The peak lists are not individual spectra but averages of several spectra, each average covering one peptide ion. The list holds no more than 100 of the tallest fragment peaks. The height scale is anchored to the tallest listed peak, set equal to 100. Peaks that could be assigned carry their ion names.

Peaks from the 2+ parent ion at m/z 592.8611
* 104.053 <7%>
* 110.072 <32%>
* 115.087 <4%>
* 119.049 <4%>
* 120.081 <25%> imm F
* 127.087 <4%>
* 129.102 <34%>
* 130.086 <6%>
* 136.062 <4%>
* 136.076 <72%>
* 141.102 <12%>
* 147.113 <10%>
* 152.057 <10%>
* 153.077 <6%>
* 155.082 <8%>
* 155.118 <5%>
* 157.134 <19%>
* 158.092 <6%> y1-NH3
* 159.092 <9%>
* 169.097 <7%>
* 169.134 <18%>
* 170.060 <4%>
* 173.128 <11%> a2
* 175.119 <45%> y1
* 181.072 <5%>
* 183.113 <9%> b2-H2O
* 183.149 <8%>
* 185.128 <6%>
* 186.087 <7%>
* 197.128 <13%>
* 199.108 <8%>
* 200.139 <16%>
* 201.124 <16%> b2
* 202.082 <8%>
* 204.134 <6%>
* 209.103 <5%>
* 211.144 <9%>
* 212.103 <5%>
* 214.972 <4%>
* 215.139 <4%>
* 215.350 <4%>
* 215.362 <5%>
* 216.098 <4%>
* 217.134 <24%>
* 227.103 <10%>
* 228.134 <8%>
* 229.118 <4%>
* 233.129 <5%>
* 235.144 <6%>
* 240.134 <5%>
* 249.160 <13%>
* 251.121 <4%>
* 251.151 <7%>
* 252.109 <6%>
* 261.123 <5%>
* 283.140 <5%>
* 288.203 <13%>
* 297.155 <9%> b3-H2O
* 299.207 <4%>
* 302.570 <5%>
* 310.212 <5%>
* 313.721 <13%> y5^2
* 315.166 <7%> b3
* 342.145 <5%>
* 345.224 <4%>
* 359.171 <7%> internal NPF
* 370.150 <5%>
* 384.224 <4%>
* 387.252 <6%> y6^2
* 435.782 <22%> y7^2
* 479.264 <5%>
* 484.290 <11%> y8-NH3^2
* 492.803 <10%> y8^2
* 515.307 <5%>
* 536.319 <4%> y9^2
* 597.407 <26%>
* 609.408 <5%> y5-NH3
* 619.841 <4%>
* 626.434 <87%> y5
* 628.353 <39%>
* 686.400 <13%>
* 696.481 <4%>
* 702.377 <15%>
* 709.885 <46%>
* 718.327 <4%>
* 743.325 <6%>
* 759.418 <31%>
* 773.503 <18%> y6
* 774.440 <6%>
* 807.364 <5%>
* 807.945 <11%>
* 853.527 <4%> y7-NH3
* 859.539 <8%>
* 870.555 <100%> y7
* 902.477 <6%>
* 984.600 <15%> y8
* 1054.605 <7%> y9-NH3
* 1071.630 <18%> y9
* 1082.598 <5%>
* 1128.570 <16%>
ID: ISNPFPLLKR - 0.99
Formula: C56H93N15O13
Calculated monoisotopic mass: 1183.7077 Da
Intensity explained: 36%
Order not shown by the fragments: P6-K9

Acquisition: The sample analysed here came from Escherichia coli. Fragmented using HCD.